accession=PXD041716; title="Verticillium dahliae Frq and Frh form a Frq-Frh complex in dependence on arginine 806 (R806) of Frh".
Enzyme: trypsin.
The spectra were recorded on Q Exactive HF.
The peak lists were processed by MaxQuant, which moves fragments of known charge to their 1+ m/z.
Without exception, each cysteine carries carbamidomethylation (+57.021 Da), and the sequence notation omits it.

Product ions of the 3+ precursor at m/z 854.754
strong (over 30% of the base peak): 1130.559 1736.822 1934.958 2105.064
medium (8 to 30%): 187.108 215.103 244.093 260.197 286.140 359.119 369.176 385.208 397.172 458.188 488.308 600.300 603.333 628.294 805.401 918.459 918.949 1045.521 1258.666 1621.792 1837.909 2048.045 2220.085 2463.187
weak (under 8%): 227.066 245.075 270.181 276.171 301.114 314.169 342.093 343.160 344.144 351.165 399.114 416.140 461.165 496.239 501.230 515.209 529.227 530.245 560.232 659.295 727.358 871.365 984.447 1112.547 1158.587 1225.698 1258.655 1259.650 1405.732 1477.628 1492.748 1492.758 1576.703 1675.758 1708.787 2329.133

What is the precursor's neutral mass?
Neutral mass = 3 × (m/z − 1.00728) = 2561.240 Da.

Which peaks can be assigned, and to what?
260.197 = y2, 488.308 = y4, 603.333 = y5, 805.401 = y7, 1130.559 = y10, 1258.655 = y11, 1405.732 = y12, 1492.758 = y13, 1621.792 = y14, 1736.822 = y15, 918.459 = y16++, 1934.958 = y17, 2048.045 = y18, 2105.064 = y19, 2220.085 = y20, 2463.187 = y22, 215.103 = b2, 343.160 = b3, 458.188 = b4, 515.209 = b5, 628.294 = b6, 727.358 = b7, 1112.547 = y10-H2O, 187.108 = a2, 600.300 = a6, 227.066 = internal DE-H2O, 244.093 = internal DQ, 245.075 = internal DE, 270.181 = internal GIV, 276.171 = internal FK, 286.140 = internal DGI, 301.114 = internal QDG, 314.169 = internal VVD, 344.144 = internal VDE, 359.119 = internal DQD, 385.208 = internal DGIV, 416.140 = internal DQDG, 1259.650 = y11 iso1

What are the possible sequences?
VDQDGIVVDESFKPDLSDDEVIK
Match confidence: secure
Close rivals: none

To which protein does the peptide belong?
2-oxoisovalerate dehydrogenase subunit alpha (BJF96_g2727, A0A2J8DCG2), residues 77 to 99.